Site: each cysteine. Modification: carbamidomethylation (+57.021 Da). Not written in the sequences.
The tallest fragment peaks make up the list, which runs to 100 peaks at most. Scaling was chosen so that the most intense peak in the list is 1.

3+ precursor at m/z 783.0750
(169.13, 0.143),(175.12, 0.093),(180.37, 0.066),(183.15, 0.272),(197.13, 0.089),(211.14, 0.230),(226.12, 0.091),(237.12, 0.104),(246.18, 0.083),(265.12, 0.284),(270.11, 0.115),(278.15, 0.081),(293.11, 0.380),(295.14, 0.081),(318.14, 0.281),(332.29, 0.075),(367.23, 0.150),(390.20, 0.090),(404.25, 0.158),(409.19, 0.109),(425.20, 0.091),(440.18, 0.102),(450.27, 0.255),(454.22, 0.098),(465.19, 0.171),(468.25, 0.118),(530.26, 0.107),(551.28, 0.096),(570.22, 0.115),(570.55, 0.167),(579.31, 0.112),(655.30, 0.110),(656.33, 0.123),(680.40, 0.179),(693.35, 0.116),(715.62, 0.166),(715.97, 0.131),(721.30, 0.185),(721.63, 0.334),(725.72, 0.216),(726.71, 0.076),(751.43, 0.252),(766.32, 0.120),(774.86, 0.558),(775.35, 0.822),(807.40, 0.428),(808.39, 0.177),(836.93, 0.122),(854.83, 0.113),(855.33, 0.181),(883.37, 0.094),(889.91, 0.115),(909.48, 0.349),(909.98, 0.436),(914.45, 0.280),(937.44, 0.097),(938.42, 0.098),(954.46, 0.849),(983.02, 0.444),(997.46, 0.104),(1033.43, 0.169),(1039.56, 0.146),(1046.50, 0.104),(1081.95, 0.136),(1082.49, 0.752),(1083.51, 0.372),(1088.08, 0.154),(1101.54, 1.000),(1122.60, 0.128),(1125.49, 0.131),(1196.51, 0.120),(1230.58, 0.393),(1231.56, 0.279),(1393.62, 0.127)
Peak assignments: {"b3": 270.11, "y3": 404.25, "b5": 530.26, "y5": 680.40, "y18^3": 725.72, "y6": 751.43, "y15^2": 909.48, "y15^2 isotope": 909.98, "y16^2": 983.02, "y17^2": 1039.56, "y18^2": 1088.08, "y9": 1122.60}
Best match: GDPLFPRLEAEEEIAYIKEK
Match probability: 0.90
PTMs: none
Molecular formula: C107H167N25O34
Error: -3.2 ppm
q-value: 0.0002
Source protein: Methionine--tRNA ligase (metG, A0ABM5M3D2)
Protein's organism: Bacillus atrophaeus
Measured neutral mass: 2346.203 Da
Order taken from the database: G1-D2, P6-E11, E12-I14, Y16-I17, K18-K20

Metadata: Source organism: Bacillus atrophaeus ATCC 9372. Recorded for this sample: strain: ATCC 9372; material: spores; extract: SDS-PAGE single band, trypsin digest. Digested with trypsin. The instrument used was Q Exactive HF.